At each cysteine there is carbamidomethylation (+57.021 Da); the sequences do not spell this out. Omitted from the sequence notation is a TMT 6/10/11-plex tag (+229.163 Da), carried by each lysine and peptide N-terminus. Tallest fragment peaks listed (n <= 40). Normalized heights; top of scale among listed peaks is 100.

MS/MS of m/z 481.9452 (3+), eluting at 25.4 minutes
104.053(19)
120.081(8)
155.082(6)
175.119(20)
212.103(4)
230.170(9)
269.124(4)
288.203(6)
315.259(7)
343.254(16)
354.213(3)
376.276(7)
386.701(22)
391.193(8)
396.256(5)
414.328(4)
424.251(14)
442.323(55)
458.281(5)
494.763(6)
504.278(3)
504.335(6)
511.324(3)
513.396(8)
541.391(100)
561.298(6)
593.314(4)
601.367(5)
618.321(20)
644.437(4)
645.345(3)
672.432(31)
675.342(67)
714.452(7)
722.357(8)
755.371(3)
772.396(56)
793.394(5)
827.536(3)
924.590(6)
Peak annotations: y1 at 175.119, y3 at 391.193, y4 at 504.278, y5 at 561.298, y6 at 618.321, y7 at 675.342, y8 at 772.396, y8++ at 386.701, b1 at 343.254, b2 at 442.323, b3 at 541.391, b4 at 672.432, y8-NH3 at 755.371, a1 at 315.259, a2 at 414.328, a3 at 513.396, a4 at 644.437, PG internal at 155.082, PGG internal at 212.103, PGGG internal at 269.124, imm M at 104.053, cleaved tag at 230.170
Plausible peptides:
* IVVMPGGGITDR [99%]
Modifications: only the fixed ones; Chemical formula: C60[13C]4H111N16[15N]O18S; Calculated mass: 1442.8118 Da; Precursor error: +1.3 ppm; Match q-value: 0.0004; Source protein: Copper homeostasis protein cutC homolog (CUTC, Q9NTM9); Precursor neutral mass: 1442.814 Da
Further peaks fit a co-eluting peptide: GHPPLLLDVVR [z=3] - b2 at 424.251, y5 at 601.367, y6 at 714.452, y7 at 827.536, y8 at 924.590

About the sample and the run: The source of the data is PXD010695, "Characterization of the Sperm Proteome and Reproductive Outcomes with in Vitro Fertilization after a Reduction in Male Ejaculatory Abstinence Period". This one is from Homo sapiens. Recorded for this sample: material: sperm from semen; clinical group: normal. Digest: trypsin. Peptides were fragmented with HCD and the spectra were recorded on Orbitrap Fusion.